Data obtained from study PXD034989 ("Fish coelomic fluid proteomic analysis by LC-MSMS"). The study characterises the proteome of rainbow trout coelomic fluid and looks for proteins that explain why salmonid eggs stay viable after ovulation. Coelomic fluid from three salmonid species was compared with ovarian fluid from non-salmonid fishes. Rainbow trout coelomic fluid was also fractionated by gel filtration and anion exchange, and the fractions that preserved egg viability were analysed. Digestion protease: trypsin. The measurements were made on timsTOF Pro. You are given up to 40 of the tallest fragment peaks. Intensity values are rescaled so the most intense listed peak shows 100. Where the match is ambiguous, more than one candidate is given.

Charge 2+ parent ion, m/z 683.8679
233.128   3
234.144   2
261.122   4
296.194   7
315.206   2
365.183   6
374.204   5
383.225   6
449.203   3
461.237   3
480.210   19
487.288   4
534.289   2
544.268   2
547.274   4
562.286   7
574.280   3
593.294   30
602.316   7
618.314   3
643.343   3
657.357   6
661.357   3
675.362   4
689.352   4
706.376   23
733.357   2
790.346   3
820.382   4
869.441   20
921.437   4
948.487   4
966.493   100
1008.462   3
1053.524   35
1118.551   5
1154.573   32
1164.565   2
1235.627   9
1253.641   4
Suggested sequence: IVTSPYIIDMSK (about even) / IVTSPYILDMSK (about even)
Leucine and isoleucine cannot be told apart here.
Ion assignments for the leading candidate:
233.128,int. PY-CO
234.144,y2
261.122,int. PY
296.194,b3-H2O
365.183,y3
374.204,int. PYI
383.225,b4-H2O
449.203,int. TSPY
461.237,int. SPYI
480.210,y4
487.288,int. PYII
593.294,y5
602.316,int. PYIID
618.314,y11-H2O++
643.343,b6-H2O
661.357,b6
689.352,y6-NH3
706.376,y6
733.357,int. PYIIDM
869.441,y7
948.487,y8-H2O
966.493,y8
1053.524,y9
1154.573,y10
1235.627,y11-H2O
1253.641,y11